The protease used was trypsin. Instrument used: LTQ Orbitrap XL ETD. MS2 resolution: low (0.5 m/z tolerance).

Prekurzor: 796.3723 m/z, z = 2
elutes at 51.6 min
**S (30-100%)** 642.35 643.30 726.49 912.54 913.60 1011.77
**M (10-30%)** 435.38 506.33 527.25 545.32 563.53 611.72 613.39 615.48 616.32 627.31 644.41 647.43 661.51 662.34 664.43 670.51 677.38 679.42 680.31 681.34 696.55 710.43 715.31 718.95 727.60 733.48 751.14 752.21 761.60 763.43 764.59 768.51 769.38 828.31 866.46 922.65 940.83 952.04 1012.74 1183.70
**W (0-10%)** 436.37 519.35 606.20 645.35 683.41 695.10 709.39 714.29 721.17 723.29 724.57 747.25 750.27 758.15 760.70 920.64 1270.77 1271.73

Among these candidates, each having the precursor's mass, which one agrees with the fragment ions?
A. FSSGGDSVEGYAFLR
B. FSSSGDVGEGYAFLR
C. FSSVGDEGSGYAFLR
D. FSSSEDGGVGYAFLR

Answer: B (FSSSGDVGEGYAFLR). Matched ions (b and y): 8 for A, 12 for B, 7 for C and 9 for D.

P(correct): 0.99
Assignments: 435.38 is y3, 506.33 is y4 or y9++, 679.42 is y13++, 726.49 is y6, 727.60 is y6 M+1, 866.46 is b9, 912.54 is y8, 913.60 is y8 M+1, 1011.77 is y9, 1012.74 is y9 M+1, 1183.70 is y11, 1270.77 is y12, 1271.73 is y12 M+1